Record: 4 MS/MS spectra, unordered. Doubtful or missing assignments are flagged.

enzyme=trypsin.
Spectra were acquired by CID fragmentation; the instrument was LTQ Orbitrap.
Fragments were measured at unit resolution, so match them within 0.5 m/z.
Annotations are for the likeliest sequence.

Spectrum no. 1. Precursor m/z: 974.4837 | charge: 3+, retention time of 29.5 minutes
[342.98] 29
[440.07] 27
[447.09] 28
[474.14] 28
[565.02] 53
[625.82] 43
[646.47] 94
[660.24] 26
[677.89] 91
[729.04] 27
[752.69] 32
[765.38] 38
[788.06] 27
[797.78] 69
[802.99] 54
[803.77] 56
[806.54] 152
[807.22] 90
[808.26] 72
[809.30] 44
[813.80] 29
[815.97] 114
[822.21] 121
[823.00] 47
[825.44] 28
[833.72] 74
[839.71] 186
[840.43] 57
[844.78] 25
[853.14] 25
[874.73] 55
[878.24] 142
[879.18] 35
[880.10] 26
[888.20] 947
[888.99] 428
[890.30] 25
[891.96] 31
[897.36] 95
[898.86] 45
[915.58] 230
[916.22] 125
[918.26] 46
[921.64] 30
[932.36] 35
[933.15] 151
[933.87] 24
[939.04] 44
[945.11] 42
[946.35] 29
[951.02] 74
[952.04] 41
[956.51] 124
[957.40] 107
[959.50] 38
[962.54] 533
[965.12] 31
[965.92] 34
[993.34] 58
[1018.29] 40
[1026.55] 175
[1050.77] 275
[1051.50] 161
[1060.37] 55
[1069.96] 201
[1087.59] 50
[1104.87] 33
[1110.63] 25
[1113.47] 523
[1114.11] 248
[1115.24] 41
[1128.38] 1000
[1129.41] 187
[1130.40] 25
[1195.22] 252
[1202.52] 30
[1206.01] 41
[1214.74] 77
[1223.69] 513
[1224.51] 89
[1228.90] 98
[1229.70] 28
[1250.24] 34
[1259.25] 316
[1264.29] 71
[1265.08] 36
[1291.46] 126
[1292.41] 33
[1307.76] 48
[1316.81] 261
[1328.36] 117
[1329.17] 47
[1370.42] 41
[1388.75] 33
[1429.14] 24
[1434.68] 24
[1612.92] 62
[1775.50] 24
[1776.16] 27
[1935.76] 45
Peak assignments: 897.36 y10 | 898.86 b18++ | 1026.55 y11 | 1050.77 y21++ | 1228.90 y26-H2O++
Sequence: DWSGGTGTGTPPVIQGERPETPIGGPAADV with an M+2 precursor (doubtful, 30%)
Measured neutral mass: 2920.429 Da (M+2 peak)

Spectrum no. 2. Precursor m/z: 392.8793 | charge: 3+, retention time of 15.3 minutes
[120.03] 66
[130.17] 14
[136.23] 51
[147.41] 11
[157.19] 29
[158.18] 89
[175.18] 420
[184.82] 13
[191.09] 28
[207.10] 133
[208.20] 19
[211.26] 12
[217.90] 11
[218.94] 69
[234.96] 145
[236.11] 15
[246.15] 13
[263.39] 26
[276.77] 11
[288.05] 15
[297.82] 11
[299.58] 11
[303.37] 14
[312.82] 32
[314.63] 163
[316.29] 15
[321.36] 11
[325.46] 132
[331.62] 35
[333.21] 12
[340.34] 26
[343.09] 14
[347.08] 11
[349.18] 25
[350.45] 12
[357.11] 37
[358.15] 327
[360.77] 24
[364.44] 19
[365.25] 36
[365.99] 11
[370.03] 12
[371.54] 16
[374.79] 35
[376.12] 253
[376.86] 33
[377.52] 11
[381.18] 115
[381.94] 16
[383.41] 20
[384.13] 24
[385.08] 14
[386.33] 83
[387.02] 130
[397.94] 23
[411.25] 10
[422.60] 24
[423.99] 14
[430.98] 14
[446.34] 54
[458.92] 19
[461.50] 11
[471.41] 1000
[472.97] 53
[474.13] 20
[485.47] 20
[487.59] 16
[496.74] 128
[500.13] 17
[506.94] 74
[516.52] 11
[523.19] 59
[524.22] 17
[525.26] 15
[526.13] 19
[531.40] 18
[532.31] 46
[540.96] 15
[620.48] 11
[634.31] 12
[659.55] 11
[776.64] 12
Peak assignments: 157.19 y1-H2O | 158.18 y1-NH3 | 175.18 y1 | 207.10 a2 | 234.96 b2 | 381.18 b7++ | 387.02 p-H2O+++ | 446.34 b4 | 471.41 y9++ | 472.97 b9++ | 506.94 y10++
Sequence: YAPNAKDLAGR with an M+1 precursor (confident, 98%)
Modifications: none
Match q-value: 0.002
Measured neutral mass: 1175.616 Da (M+1 peak)

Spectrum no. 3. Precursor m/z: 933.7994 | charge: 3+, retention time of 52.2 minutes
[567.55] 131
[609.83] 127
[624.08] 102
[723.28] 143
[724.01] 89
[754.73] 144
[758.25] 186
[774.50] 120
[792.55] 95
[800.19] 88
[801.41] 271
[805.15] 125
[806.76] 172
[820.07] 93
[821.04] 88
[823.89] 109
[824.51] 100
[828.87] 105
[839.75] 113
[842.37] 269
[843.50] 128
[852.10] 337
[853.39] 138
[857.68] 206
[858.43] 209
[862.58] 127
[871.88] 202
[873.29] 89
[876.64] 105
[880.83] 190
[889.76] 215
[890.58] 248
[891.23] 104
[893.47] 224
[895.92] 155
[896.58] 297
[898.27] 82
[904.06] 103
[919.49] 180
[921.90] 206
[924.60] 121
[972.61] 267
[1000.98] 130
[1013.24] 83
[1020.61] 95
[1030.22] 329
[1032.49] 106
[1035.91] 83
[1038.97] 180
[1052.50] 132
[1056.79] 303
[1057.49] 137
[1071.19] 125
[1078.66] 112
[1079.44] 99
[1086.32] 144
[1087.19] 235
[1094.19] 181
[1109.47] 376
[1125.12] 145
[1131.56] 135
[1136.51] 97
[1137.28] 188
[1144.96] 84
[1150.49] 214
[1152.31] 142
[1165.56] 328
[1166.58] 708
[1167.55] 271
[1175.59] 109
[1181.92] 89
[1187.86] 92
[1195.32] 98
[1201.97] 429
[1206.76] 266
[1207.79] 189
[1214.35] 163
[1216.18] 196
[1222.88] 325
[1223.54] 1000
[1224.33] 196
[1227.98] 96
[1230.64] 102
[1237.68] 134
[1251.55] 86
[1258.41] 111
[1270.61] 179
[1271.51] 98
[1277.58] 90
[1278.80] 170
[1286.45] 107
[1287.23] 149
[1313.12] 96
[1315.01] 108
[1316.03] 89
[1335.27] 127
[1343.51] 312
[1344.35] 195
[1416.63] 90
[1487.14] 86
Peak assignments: 852.10 y17++ | 893.47 b18++ | 921.90 b19++ | 1094.19 y22++ | 1166.58 y24++ or b12-H2O | 1278.80 y26++ | 1343.51 y27++
Sequence: NEQPGSASVVQSISSSLNGIGYSGIGYK (tentative, 50%)
Measured neutral mass: 2798.376 Da

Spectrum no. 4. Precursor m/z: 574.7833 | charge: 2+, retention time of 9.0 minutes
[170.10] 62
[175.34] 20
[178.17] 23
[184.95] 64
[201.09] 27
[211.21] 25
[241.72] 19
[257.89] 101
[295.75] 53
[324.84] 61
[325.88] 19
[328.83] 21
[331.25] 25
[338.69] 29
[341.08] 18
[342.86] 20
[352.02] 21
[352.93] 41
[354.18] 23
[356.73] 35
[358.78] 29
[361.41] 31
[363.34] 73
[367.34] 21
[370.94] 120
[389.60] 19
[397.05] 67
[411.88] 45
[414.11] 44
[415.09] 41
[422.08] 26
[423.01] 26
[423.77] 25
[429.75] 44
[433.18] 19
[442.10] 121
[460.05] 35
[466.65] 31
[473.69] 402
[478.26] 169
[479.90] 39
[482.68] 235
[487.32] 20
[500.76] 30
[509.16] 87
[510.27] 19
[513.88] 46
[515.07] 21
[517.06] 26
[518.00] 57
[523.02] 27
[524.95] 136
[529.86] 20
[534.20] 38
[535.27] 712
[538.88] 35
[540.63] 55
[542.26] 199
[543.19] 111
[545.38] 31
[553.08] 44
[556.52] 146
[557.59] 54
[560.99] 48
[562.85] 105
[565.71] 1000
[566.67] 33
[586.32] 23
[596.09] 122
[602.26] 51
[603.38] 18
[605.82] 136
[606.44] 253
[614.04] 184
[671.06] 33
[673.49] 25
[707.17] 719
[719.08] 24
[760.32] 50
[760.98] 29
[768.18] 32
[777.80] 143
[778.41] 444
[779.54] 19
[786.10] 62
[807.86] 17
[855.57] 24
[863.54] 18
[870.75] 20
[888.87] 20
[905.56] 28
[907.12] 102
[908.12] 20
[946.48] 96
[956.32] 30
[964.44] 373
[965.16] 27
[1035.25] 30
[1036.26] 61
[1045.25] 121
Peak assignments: 184.95 b2 | 370.94 b4 | 414.11 a5 | 442.10 b5 | 473.69 y10-H2O++ | 482.68 y10++ | 509.16 y11-H2O++ | 565.71 p-H2O++ | 602.26 y6-H2O | 603.38 y6-H2O 13C | 707.17 y7 | 760.32 y8-H2O | 768.18 b9-H2O | 778.41 y8 | 779.54 y8 13C | 786.10 b9 | 907.12 y9 | 908.12 y9 13C | 956.32 b11-H2O | 964.44 y10 | 1035.25 y11
Sequence: LAGEASAQ[Deamidated]GTSR (fairly confident, 90%)
Modifications: deamidation on Q8
Precursor error: +4.5 ppm
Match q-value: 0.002
Measured neutral mass: 1147.552 Da